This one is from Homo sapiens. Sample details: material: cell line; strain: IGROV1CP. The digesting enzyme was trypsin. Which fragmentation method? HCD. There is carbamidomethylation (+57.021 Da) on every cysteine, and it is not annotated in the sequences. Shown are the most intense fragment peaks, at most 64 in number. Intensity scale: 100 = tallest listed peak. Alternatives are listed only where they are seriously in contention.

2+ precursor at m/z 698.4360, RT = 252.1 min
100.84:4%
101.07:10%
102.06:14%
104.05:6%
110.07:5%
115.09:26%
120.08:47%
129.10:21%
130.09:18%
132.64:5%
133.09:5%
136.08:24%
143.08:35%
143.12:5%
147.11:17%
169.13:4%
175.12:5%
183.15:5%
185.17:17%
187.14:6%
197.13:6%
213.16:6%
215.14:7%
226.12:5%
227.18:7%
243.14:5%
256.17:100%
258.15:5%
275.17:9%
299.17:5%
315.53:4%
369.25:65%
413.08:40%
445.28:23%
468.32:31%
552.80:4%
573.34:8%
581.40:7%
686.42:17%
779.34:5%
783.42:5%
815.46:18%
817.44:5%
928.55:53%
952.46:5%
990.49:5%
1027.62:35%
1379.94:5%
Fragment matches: y(1) 147.11 | y(2) 275.17 | y(4) 445.28 | y(5) 573.34 | y(6) 686.42 | y(7) 815.46 | y(8) 928.55 | y(9) 1027.62 | b(1) 143.08 | b(2) 256.17 | b(3) 369.25 | b(4) 468.32 | b(5) 581.40 | y(1)-H2O 129.10 | y(1)-NH3 130.09 | y(2)-NH3 258.15 | a(1) 115.09 | int LV-CO 185.17 | int LV 213.16 | int LE-CO 215.14 | int LL 227.18 | int LE 243.14 | int LQG 299.17 | Imm-Q 101.07 | Imm-E 102.06
Sequences that fit:
1) (carb)-VLLVLELQGLQK - confident
Mods: carbamylation on the N-terminus
Chemical formula: C64H114N16O18
Theoretical neutral mass: 1394.8497 Da
Mass error: +5.5 ppm
Matched intensity: 73%
Protein match: Neutral alpha-glucosidase AB (GANAB, Q14697)
Location: 85-96
Organism: Homo sapiens
Precursor neutral mass: 1394.857 Da